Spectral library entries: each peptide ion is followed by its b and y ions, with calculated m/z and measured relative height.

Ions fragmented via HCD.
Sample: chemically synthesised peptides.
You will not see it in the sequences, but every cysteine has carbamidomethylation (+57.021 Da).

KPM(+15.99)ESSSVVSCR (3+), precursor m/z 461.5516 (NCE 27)
175.119 40 y1+
211.594 26 y3++
226.155 6 b2+
261.129 138 y4++
295.136 6 b5++
310.663 29 y5++
335.150 63 y2+
382.168 6 b7++
422.182 807 y3+
431.702 6 b8++
502.233 14 b4+
521.250 999 y4+
524.753 5 b10++
589.265 35 b5+
620.318 97 y5+
676.297 62 b6+
707.350 41 y6+
763.329 433 b7+
862.398 309 b8+

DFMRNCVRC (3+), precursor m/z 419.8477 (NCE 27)
179.048 47 y1+
263.103 31 b2+
297.628 10 y4++
335.150 82 y2+
432.700 158 y6++
434.218 53 y3+
498.220 999 y7++
571.754 82 y8++
594.249 20 y4+
708.292 28 y5+

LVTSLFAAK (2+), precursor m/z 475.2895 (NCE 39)
147.113 897 y1+
213.160 652 b2+
218.150 478 y2+
289.187 667 y3+
436.255 599 y4+
549.340 243 y5+
636.372 274 y6+
737.419 999 y7+
836.488 161 y8+

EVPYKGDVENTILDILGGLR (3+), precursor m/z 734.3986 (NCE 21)
175.119 58 y1+
345.224 171 y3+
402.246 999 y4+
428.766 70 y8++
515.330 459 y5+
616.793 693 b11++
628.414 231 y6+
673.335 804 b12++
674.351 262 b6+
729.877 215 b13++
743.441 909 y7+
787.391 604 b14++
789.378 53 b7+
843.933 283 b15++
856.525 990 y8+
900.475 200 b16++
969.609 58 y9+
1232.579 275 b11+
1345.663 102 b12+

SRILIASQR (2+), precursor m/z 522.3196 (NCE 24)
175.119 999 y1+
244.140 648 b2+
303.178 92 y2+
390.210 291 y3+
461.247 583 y4+
470.309 95 b4+
574.331 386 y5+
583.393 365 b5+
654.430 259 b6+
687.415 519 y6+
741.462 100 b7+
800.499 922 y7+
869.520 759 b8+

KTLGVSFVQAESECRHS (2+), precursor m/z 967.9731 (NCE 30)
243.109 285 y2+
499.324 484 b5+
559.241 272 y4+
586.356 225 b6+
733.424 278 b7+
775.315 383 y6+
853.402 557 y15++
903.926 235 y16++
915.452 740 b16++
975.395 702 y8+
1103.453 999 y9+
1160.631 220 b11+
1202.522 485 y10+
1436.622 625 y12+

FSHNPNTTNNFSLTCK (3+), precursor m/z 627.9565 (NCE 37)
147.113 261 y1+
235.108 83 b2+
243.608 30 b4++
307.143 999 y2+
349.156 52 b6++
372.167 320 b3+
408.191 890 y3+
486.210 642 b4+
521.275 414 y4+
564.247 54 b10++
583.262 84 b5+
608.307 989 y5+
697.305 183 b6+
755.376 344 y6+
798.353 75 b7+
869.419 190 y7+
899.401 56 b8+
983.461 199 y8+
1013.444 59 b9+
1084.509 36 y9+
1127.486 55 b10+